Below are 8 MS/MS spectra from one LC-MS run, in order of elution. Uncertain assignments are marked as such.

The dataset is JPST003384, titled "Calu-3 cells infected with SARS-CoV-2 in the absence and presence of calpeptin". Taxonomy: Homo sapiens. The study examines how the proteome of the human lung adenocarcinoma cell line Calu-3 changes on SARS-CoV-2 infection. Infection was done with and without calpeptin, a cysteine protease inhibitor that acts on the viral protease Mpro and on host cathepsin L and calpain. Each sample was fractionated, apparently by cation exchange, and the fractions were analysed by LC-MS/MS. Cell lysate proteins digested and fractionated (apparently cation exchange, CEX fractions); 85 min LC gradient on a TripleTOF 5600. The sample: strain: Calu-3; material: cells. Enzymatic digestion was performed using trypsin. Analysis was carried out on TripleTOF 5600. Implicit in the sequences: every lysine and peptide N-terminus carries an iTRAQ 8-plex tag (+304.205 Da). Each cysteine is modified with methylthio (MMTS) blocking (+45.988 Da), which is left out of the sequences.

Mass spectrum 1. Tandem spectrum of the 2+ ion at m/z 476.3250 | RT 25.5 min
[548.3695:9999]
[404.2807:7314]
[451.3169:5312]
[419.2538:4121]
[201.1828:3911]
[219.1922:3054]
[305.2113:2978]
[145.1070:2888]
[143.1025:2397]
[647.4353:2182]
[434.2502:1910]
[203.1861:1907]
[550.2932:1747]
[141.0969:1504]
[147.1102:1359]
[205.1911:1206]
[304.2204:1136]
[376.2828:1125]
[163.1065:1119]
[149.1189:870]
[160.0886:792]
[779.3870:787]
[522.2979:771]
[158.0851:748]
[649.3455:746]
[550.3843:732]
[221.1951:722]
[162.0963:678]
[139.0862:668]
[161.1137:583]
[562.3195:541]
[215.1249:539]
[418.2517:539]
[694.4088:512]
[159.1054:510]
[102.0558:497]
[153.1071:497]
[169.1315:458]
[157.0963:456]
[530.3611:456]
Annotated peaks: -
Best hit: unknown

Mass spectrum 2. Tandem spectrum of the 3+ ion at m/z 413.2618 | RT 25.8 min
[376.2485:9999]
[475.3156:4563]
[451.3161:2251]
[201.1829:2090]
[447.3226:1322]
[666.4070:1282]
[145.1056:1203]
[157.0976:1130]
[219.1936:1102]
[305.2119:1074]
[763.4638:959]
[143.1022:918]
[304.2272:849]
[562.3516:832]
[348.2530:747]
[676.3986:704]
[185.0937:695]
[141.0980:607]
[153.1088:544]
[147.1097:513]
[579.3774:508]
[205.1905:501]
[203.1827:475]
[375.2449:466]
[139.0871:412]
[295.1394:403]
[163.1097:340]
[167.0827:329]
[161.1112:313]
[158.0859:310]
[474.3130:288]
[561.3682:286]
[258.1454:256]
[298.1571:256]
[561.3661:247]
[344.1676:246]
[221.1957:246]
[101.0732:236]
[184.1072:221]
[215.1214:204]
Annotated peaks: -
Best hit: no peptide assigned

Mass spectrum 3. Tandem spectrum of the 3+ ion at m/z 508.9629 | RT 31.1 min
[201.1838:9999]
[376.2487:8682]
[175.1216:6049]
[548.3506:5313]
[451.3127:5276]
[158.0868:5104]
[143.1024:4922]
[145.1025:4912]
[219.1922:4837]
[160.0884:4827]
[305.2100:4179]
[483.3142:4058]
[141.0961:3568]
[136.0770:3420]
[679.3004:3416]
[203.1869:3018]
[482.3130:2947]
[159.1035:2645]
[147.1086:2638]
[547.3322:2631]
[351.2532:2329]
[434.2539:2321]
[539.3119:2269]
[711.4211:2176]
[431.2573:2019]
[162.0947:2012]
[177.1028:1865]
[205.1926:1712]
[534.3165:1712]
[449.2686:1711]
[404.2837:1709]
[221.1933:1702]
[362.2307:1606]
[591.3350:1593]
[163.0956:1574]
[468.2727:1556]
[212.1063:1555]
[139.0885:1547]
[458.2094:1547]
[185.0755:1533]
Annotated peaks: -
Best hit: none found

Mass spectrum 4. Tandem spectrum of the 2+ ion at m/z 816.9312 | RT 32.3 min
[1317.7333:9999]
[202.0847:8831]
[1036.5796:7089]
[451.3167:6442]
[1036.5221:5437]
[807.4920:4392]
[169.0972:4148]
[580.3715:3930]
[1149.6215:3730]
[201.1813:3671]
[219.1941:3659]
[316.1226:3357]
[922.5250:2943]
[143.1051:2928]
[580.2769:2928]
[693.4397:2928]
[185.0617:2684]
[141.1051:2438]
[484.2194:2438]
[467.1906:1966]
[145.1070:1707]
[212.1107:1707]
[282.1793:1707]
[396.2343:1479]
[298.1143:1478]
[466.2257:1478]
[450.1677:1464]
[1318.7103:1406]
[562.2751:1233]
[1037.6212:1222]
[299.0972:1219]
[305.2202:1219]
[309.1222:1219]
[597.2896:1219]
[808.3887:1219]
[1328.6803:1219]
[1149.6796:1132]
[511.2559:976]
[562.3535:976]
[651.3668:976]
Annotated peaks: -
Best hit: none found

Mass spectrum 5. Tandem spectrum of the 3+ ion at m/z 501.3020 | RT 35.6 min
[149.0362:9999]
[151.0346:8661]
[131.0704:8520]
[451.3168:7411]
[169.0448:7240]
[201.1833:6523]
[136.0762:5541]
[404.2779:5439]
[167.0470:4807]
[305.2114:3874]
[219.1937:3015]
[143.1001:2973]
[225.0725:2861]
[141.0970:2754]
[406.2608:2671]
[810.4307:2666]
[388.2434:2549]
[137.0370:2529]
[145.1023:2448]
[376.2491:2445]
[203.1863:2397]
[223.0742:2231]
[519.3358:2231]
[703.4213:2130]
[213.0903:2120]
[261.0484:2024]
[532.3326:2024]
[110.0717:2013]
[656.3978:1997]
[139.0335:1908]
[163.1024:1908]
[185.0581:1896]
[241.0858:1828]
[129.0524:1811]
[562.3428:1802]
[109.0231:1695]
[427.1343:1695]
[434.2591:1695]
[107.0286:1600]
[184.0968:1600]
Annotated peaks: -
Best hit: unknown

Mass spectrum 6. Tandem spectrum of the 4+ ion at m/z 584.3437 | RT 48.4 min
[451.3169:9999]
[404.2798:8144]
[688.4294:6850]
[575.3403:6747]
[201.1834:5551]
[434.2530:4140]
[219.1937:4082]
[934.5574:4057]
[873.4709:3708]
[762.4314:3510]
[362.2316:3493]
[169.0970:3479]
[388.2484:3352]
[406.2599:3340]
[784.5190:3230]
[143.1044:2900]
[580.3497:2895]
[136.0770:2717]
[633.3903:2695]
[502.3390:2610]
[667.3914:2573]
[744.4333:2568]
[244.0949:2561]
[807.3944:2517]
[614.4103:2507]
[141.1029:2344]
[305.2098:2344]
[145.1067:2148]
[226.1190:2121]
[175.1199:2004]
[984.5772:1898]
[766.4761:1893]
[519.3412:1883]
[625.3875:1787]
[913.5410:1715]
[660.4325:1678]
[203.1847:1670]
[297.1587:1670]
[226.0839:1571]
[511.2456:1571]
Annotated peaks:
305.21,cleaved tag
404.28,b1
451.32,y1
580.35,y2
614.41,b3
784.52,b5
Best hit: VPIIGVGGVSSGQDALEK [70%]; another sequence or form [30%]

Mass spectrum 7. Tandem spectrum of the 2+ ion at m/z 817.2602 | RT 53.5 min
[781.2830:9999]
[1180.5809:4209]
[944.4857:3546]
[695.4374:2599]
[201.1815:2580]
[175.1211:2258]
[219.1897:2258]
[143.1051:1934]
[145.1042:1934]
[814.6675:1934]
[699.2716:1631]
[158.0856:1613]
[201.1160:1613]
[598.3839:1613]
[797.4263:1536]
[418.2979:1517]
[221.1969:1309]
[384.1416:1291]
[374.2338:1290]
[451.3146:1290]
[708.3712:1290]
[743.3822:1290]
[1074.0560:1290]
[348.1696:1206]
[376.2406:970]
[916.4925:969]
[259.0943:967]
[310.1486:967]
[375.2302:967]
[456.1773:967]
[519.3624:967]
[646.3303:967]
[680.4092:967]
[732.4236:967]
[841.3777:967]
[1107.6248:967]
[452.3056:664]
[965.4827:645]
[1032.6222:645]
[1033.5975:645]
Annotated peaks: -
Best hit: no peptide assigned

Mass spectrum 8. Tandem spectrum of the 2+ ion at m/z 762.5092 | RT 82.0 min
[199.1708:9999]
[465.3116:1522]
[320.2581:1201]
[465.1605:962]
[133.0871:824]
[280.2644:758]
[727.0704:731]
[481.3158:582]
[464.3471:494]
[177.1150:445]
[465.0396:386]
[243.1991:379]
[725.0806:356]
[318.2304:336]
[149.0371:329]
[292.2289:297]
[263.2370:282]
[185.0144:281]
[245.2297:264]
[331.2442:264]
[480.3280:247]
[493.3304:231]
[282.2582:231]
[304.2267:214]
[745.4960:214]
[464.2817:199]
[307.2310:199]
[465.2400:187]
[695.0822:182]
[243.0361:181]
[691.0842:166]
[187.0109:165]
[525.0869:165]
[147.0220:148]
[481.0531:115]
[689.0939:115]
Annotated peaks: -
Best hit: unassigned